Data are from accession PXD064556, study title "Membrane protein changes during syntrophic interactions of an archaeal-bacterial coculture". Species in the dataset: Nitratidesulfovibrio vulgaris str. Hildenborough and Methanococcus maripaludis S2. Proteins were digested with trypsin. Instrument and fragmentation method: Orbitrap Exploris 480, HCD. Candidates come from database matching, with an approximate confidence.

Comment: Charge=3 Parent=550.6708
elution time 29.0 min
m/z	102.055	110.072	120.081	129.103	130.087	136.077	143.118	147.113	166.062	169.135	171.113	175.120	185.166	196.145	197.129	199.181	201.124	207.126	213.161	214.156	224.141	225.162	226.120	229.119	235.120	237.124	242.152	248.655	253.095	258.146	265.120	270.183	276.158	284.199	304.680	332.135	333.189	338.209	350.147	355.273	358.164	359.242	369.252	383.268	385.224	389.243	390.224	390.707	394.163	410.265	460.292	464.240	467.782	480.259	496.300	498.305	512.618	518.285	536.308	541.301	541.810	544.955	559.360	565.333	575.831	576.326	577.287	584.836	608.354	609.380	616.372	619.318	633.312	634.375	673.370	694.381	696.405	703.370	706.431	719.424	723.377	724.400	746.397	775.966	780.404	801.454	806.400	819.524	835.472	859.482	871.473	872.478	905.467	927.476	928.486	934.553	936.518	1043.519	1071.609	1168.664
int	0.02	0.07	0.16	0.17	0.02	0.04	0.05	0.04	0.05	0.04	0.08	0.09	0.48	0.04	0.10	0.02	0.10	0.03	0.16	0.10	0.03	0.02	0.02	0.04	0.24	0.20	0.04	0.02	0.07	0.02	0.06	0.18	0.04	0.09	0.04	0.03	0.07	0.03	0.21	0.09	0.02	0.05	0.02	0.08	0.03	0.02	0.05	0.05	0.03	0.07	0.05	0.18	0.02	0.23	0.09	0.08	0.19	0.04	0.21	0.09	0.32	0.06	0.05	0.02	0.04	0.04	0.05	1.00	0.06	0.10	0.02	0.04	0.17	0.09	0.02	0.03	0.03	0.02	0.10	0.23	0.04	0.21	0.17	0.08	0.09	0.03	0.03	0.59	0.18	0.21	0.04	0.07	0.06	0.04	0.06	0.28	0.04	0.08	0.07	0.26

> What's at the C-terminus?
R (arginine).

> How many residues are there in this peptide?
Residue count: 15.

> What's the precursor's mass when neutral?
The m/z less the proton mass (1.00728), all multiplied by 3, is 1648.991 Da.

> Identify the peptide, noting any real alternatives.
1) VLGLVPHDPLLHAIR: 99%

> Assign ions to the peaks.
584.836 y10^2 | 819.524 y7 | 185.166 a2 | 934.553 y8 | 1168.664 y10 | 235.120 internal PH | 719.424 y13^2 | 536.308 y9^2 | 350.147 internal PHD | 270.183 b3 | 213.161 b2 | 197.129 internal VP | 609.380 y5 | 355.273 a4 | 496.300 y4 | 284.199 internal LGL | 634.375 y11^2 | 175.120 y1 | 171.113 internal LG | 775.966 y14^2 | 383.268 b4 | 110.072 H immonium | 253.095 internal HD | 410.265 y7^2 | 1071.609 y9 | 143.118 internal LG-28 | 359.242 y3 | 169.135 internal VP-28 | 576.326 y10-17^2 | 575.831 y10-18^2 | 207.126 internal PH-28 | 248.655 y4^2 | 467.782 y8^2 | 673.370 internal PHDPLL
Another precursor seems to contribute: DLRIPEFGDKFASR, 3+, precursor 550.96. Ions: 229.119 b2 | 333.189 y3 | 385.224 b3 | 480.259 y4 | 498.305 b4 | 608.354 y5 | 723.377 y6 | 724.400 b6 | 780.404 y7 | 871.473 b7 | 927.476 y8 | 1043.519 b9